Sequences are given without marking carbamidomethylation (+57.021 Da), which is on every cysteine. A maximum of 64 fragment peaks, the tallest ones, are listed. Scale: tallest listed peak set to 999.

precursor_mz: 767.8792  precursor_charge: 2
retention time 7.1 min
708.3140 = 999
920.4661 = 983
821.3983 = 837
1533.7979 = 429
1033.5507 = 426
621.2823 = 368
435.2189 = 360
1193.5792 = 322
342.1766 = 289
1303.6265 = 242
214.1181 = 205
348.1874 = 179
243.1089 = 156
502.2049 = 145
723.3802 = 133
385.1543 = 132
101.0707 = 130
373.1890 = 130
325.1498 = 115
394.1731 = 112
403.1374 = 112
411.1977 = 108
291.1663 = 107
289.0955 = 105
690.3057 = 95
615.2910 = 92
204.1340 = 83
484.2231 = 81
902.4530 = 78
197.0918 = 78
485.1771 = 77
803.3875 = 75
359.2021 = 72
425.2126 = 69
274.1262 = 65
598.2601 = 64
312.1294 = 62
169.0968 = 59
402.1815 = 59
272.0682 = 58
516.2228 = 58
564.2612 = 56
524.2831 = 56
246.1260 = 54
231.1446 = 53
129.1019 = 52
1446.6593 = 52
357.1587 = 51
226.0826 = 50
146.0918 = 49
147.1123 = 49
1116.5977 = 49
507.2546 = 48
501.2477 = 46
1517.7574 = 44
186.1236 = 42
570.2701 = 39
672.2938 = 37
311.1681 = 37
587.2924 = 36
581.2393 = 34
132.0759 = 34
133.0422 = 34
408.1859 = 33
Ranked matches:
#1 VNQCIVISGESGSGK (0.99)
Molecular formula: C62H107N19O24S; Theoretical neutral mass: 1533.7457 Da; Precursor error: -1.2 ppm; Share of listed intensity explained: 78%; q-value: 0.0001; Measured neutral mass: 1533.744 Da
Identified fragments:
101.0707: immonium Q
129.1019: y1-H2O
133.0422: immonium C(cam)
147.1123: y1
186.1236: a2
197.0918: b2-NH3
204.1340: y2
214.1181: b2
243.1089: int(NQ)
289.0955: int(QC)
291.1663: y3
325.1498: b3-NH3
342.1766: b3
348.1874: y4
373.1890: int(CIV)
402.1815: int(QCI)
403.1374: int(NQC)
435.2189: y5
485.1771: b4-NH3
501.2477: int(QCIV)
502.2049: b4
516.2228: int(NQCI)
564.2612: y6
587.2924: a5
598.2601: b5-NH3
615.2910: b5
621.2823: y7
690.3057: y8-H2O
708.3140: y8
803.3875: y9-H2O
821.3983: y9
902.4530: y10-H2O
920.4661: y10
1033.5507: y11
1193.5792: y12
1303.6265: y13-H2O

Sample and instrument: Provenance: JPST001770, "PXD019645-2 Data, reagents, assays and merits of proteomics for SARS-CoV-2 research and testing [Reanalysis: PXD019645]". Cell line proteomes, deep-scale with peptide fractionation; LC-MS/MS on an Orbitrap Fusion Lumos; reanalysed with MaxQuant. The digesting enzyme was trypsin. Run on Orbitrap Fusion Lumos.